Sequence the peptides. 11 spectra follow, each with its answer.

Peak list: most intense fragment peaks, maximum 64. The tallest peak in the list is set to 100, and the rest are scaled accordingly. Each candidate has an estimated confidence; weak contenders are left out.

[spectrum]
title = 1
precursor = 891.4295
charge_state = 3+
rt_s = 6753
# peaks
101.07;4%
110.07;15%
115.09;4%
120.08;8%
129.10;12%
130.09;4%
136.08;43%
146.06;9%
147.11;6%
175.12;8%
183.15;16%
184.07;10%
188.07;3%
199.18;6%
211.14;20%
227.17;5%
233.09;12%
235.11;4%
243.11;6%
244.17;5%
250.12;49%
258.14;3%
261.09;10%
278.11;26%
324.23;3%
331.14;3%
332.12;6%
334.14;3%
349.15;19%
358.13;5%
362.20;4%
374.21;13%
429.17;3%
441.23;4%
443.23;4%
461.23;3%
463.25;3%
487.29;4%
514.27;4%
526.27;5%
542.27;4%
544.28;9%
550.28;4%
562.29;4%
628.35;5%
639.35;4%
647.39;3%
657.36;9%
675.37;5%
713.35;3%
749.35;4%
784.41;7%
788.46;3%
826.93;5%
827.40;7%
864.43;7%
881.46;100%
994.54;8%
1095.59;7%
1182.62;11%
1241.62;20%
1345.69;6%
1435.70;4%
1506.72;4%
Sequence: NYAADNQIYIAGHPAFVNYSTSQK 90%
Monoisotopic mass: 2671.2667 Da | Intensity explained: 42% | Protein: Heterogeneous nuclear ribonucleoprotein L (HNRNPL, P14866)
Annotated peaks: 101.07: imm(Q); 110.07: imm(H); 120.08: imm(F); 129.10: y1-H2O+; 130.09: y1-NH3+; 136.08: imm(Y); 147.11: y1+; 250.12: a2+; 258.14: y2-NH3+; 261.09: b2-NH3+; 278.11: b2+; 331.14: b3-H2O+; 332.12: b3-NH3+; 349.15: b3+; 358.13: int. DNQ; 362.20: y3+; 463.25: y4+; 550.28: y5+; 713.35: y6+; 827.40: y7+; 1241.62: y11+; 1435.70: y13+

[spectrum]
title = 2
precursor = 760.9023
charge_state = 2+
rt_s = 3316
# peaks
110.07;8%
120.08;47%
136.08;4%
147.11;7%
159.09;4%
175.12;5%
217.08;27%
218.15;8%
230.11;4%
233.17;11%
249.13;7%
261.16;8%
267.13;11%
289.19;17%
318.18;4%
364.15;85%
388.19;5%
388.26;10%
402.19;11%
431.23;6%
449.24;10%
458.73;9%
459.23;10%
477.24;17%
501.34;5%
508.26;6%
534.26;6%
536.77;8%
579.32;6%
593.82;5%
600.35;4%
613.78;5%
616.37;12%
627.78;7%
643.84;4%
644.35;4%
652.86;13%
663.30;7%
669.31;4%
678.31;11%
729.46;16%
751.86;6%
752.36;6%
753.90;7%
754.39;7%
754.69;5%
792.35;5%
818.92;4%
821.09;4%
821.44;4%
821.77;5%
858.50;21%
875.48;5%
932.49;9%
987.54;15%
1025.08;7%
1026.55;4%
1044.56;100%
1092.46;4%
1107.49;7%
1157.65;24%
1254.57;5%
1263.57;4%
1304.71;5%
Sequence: TDFLGEELDIVAAK 99%
Monoisotopic mass: 1519.7770 Da | Intensity explained: 70% | Protein: Coagulation factor XI (F11, P03951)
Annotated peaks: 120.08: imm(F); 147.11: y1+; 217.08: b2+; 218.15: y2+; 233.17: int. FL-CO; 261.16: int. FL; 289.19: y3+; 318.18: int. FLG; 364.15: b3+; 388.26: y4+; 449.24: a4+; 459.23: b4-H2O+; 477.24: b4+; 501.34: y5+; 534.26: b5+; 579.32: y11++; 616.37: y6+; 644.35: y12-NH3++; 652.86: y12++; 663.30: b6+; 729.46: y7+; 792.35: b7+; 858.50: y8+; 987.54: y9+; 1026.55: y10-H2O+; 1044.56: y10+; 1157.65: y11+; 1304.71: y12+

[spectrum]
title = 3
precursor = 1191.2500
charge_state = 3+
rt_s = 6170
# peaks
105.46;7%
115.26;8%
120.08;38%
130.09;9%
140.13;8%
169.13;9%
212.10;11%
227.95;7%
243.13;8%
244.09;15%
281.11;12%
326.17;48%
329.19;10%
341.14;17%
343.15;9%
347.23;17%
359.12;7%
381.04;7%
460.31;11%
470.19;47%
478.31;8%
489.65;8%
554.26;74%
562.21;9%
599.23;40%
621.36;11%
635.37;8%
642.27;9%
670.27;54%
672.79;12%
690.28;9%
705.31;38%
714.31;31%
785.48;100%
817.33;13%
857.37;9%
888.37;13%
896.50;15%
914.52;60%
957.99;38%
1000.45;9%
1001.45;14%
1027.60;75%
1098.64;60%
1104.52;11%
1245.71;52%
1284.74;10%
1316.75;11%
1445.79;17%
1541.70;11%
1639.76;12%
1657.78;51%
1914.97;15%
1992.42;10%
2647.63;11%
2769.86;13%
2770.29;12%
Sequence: PVEPMPTM[+15.9949]TDQTTLVPNEEEAFALEPIDITVK 90%
Monoisotopic mass: 3570.7361 Da | Intensity explained: 76% | Protein: Double-strand-break repair protein rad21 homolog (RAD21, O60216)
Annotated peaks: 120.08: imm(F); 130.09: y1-NH3+; 169.13: a2+; 212.10: int. PN; 243.13: int. LE; 244.09: int. DQ; 326.17: b3+; 341.14: int. PNE; 347.23: y3+; 460.31: y4+; 470.19: int. PNEE; 554.26: b5+; 562.21: int. PTM[+15.9949]TD; 599.23: int. PNEEE; 670.27: int. PNEEEA; 690.28: int. PTM[+15.9949]TDQ; 785.48: y7+; 896.50: y8-H2O+; 914.52: y8+; 957.99: y17++; 1000.45: b9+; 1027.60: y9+; 1098.64: y10+; 1245.71: y11+; 1316.75: y12+; 1445.79: y13+; 1541.70: b14-NH3+; 1639.76: b15-H2O+; 1657.78: b15+; 1914.97: y17+; 2770.29: b25-NH3+

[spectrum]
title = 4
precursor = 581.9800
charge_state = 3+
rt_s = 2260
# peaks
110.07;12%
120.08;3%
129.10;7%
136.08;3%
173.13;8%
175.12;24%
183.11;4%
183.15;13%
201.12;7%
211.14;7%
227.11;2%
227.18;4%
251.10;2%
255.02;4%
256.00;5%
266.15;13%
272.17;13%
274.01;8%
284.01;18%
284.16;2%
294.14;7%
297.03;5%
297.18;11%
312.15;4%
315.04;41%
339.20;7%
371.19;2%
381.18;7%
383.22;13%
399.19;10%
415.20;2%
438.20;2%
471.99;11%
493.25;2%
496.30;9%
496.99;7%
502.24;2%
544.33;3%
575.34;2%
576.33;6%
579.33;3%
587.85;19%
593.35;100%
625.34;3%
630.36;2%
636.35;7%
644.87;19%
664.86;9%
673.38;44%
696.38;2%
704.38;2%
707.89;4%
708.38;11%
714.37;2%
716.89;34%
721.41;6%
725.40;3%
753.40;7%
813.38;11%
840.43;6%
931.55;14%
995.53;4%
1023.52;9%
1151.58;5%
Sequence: [-17.0265]-QSLSGNSRPLQPLAHR 99%
Monoisotopic mass: 1742.9176 Da | Intensity explained: 64% | Protein: Carbonic anhydrase-related protein 11 (CA11, O75493)
Annotated peaks: 110.07: imm(H); 173.13: int. SL-CO; 175.12: y1+; 183.11: int. SL-H2O; 183.15: int. PL-CO; 201.12: int. SL; 211.14: int. PL; 284.16: a3+; 294.14: b3-H2O+; 297.18: y5++; 312.15: b3+; 339.20: int. PLQ; 371.19: a4+; 381.18: b4-H2O+; 383.22: y3+; 399.19: b4+; 415.20: int. GNSR; 438.20: b5-H2O+; 496.30: y4+; 544.33: y9++; 576.33: y5-NH3+; 579.33: y10-NH3++; 587.85: y10++; 593.35: y5+; 636.35: y11-NH3++; 644.87: y11++; 664.86: y12-NH3++; 673.38: y12++; 704.38: y6-NH3+; 721.41: y6+; 813.38: b8+; 931.55: y8+; 995.53: a10+; 1023.52: b10+; 1151.58: b11+

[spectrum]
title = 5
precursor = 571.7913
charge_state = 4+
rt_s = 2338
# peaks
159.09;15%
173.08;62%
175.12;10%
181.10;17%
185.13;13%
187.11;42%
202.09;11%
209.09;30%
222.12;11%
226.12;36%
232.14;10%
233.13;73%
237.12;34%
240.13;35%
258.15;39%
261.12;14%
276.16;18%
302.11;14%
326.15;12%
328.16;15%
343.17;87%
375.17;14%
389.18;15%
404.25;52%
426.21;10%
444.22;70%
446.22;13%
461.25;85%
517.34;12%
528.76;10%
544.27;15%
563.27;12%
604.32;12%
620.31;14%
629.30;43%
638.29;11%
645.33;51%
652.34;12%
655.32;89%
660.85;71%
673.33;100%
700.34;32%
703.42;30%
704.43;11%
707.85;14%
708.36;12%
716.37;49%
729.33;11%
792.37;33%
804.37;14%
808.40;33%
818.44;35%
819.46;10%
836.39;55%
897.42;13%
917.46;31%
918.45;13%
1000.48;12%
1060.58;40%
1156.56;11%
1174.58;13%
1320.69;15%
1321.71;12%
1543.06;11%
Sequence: RADTQTYQPYNKDWIKEK 99%
Monoisotopic mass: 2283.1284 Da | Intensity explained: 59% | Protein: Enhancer of rudimentary homolog (ERH, P84090)
Annotated peaks: 159.09: imm(W); 226.12: int. QP; 233.13: int. PY-CO; 258.15: y2-H2O+; 261.12: int. PY; 276.16: y2+; 302.11: int. DW; 326.15: b3-NH3+; 328.16: b6-H2O++; 343.17: b3+; 375.17: int. PYN; 389.18: int. YQP; 404.25: y3+; 426.21: b4-H2O+; 444.22: b4+; 517.34: y4+; 645.33: a6+; 652.34: y10-NH3++; 655.32: b6-H2O+; 660.85: y10++; 673.33: b6+; 703.42: y5+; 716.37: y11-NH3++; 804.37: int. PYNKDW; 808.40: a7+; 818.44: y6+; 836.39: b7+; 1060.58: y8+

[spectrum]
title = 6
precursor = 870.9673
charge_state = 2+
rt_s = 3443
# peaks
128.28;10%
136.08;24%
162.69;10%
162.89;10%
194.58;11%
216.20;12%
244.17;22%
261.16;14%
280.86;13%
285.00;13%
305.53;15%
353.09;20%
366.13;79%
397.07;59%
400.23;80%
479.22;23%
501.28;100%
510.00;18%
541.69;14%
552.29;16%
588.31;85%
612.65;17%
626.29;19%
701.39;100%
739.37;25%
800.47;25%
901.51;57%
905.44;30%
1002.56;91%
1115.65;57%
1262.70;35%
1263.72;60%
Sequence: SDYIFLTTVLSTPQR 99%
Monoisotopic mass: 1739.9094 Da | Intensity explained: 70% | Protein: Calcium uptake protein 1, mitochondrial (MICU1, Q9BPX6)
Annotated peaks: 136.08: imm(Y); 261.16: int. IF; 366.13: b3+; 400.23: y3+; 479.22: b4+; 501.28: y4+; 588.31: y5+; 626.29: b5+; 701.39: y6+; 739.37: b6+; 800.47: y7+; 901.51: y8+; 1002.56: y9+; 1115.65: y10+; 1262.70: y11+

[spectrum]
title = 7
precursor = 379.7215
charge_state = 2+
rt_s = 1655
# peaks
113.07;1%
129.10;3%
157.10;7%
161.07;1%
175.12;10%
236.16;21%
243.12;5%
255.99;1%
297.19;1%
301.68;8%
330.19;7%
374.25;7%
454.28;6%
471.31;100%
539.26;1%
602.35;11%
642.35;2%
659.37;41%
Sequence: VGMPAKR 99%
Monoisotopic mass: 757.4269 Da | Intensity explained: 96% | Protein: Stress-70 protein, mitochondrial (HSPA9, P38646)
Annotated peaks: 129.10: a2+; 157.10: b2+; 175.12: y1+; 236.16: y4++; 297.19: int. PAK; 301.68: y5++; 330.19: y6++; 374.25: y3+; 454.28: y4-NH3+; 471.31: y4+; 602.35: y5+; 642.35: y6-NH3+; 659.37: y6+

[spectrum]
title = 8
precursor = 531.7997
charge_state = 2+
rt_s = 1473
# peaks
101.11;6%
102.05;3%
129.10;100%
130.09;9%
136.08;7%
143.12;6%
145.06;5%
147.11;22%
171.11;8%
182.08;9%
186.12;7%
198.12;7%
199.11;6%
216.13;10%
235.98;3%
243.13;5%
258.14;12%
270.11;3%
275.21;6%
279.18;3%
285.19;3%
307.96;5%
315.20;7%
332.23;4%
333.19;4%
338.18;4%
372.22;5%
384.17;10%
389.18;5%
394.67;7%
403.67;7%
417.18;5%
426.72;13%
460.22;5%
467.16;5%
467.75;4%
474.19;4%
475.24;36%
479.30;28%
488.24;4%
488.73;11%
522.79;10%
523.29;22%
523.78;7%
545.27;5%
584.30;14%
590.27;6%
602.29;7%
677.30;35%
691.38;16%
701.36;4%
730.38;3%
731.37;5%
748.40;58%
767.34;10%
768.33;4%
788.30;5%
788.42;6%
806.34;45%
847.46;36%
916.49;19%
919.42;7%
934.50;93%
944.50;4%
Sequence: KSVGPDFGKK 99%
Monoisotopic mass: 1061.5869 Da | Intensity explained: 62% | Protein: DNA-dependent protein kinase catalytic subunit (PRKDC, P78527)
Annotated peaks: 101.11: a1+; 129.10: y1-H2O+; 130.09: y1-NH3+; 147.11: y1+; 186.12: int. GK; 198.12: b2-H2O+; 199.11: b2-NH3+; 216.13: b2+; 270.11: int. GPD; 275.21: y2+; 315.20: b3+; 332.23: y3+; 333.19: int. FGK; 372.22: b4+; 417.18: int. GPDF; 467.75: y9++; 479.30: y4+; 522.79: precursor-H2O++; 523.29: precursor-NH3++; 545.27: int. PDFGK; 584.30: b6+; 691.38: y6+; 730.38: y7-H2O+; 731.37: b7+; 748.40: y7+; 847.46: y8+; 916.49: b9+; 934.50: y9+

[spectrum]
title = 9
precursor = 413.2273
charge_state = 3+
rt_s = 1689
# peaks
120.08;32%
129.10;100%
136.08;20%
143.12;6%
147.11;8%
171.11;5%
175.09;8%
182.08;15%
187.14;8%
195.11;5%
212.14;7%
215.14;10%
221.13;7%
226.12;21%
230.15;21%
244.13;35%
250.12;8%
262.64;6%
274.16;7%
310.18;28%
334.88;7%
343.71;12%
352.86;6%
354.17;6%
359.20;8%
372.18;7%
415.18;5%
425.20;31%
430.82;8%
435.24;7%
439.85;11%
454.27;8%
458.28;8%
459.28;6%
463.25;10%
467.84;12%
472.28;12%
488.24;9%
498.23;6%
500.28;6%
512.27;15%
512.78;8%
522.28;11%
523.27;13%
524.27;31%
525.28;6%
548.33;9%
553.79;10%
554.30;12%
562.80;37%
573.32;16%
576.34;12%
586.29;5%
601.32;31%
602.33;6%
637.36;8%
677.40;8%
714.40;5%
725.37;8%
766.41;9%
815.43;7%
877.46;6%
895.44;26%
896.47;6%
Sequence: LTKEEIVDKY 99%
Monoisotopic mass: 1236.6602 Da | Intensity explained: 39% | Protein: Calumenin (CALU, O43852)
Annotated peaks: 136.08: imm(Y); 182.08: y1+; 187.14: a2+; 215.14: b2+; 262.64: y4++; 310.18: y2+; 372.18: int. EEI; 425.20: y3+; 454.27: b4-H2O+; 472.28: b4+; 512.27: y8++; 524.27: y4+; 553.79: y9-H2O++; 554.30: y9-H2O++ isotope; 562.80: y9++; 573.32: a5+; 601.32: b5+; 714.40: b6+; 895.44: y7+

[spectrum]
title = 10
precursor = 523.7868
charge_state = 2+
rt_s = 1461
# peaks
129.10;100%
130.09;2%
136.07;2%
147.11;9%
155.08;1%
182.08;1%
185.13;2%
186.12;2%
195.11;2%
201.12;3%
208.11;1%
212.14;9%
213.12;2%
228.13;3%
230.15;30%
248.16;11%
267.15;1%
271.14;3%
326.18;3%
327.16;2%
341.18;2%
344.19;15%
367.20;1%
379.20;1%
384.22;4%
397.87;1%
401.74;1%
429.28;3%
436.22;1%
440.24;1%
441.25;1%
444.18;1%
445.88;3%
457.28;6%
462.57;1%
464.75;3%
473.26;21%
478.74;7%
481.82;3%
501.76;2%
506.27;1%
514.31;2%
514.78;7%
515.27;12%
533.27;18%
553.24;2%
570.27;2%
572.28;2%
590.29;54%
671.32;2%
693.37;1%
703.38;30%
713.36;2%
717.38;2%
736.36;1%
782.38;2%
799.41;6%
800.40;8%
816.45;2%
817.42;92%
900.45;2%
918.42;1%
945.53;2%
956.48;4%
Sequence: TKNLGPGMTK 99%
Monoisotopic mass: 1045.5590 Da | Intensity explained: 86% | Protein: Vinculin (VCL, P18206)
Annotated peaks: 129.10: y1-H2O+; 130.09: y1-NH3+; 147.11: y1+; 155.08: int. GP; 212.14: b2-H2O+; 213.12: b2-NH3+; 228.13: int. NL; 230.15: b2+; 248.16: y2+; 326.18: b3-H2O+; 327.16: b3-NH3+; 344.19: b3+; 379.20: y3+; 429.28: a4+; 436.22: y4+; 457.28: b4+; 464.75: y9-NH3++; 473.26: y9++; 514.78: precursor-H2O++; 515.27: precursor-NH3++; 533.27: y5+; 572.28: y6-H2O+; 590.29: y6+; 703.38: y7+; 782.38: b8-NH3+; 799.41: b8+; 800.40: y8-NH3+; 817.42: y8+

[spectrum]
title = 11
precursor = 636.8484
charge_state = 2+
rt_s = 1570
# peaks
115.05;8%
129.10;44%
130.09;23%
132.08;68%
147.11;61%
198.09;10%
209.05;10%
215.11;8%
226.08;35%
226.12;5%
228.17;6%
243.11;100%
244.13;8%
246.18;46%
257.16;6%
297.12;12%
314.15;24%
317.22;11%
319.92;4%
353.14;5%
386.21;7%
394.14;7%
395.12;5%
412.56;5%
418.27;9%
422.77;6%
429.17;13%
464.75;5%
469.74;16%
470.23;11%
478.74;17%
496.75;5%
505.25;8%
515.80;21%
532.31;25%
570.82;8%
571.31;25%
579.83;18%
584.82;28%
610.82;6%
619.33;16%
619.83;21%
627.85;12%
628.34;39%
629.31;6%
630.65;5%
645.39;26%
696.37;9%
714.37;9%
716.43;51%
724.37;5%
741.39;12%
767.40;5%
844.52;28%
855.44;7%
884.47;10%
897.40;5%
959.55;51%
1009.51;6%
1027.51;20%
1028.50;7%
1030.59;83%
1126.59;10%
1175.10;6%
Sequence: NQADKAINTAVK 99%
Monoisotopic mass: 1271.6834 Da | Intensity explained: 76% | Protein: Cytoplasmic dynein 1 heavy chain 1 (DYNC1H1, Q14204)
Annotated peaks: 129.10: y1-H2O+; 130.09: y1-NH3+; 147.11: y1+; 215.11: a2+; 226.08: b2-NH3+; 228.17: y2-H2O+; 243.11: b2+; 246.18: y2+; 297.12: b3-NH3+; 314.15: b3+; 317.22: y3+; 386.21: int. ADKA; 418.27: y4+; 422.77: y8++; 429.17: b4+; 469.74: b9-H2O++; 470.23: b9-NH3++; 478.74: b9++; 505.25: b10-H2O++; 515.80: y10++; 532.31: y5+; 570.82: y11-H2O++; 571.31: y11-NH3++; 579.83: y11++; 627.85: precursor-H2O++; 628.34: precursor-NH3++; 645.39: y6+; 716.43: y7+; 724.37: b7-NH3+; 741.39: b7+; 844.52: y8+; 855.44: b8+; 959.55: y9+; 1009.51: b10-H2O+; 1027.51: b10+; 1030.59: y10+; 1126.59: b11+

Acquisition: This sample is of Homo sapiens origin. Fragmentation | HCD.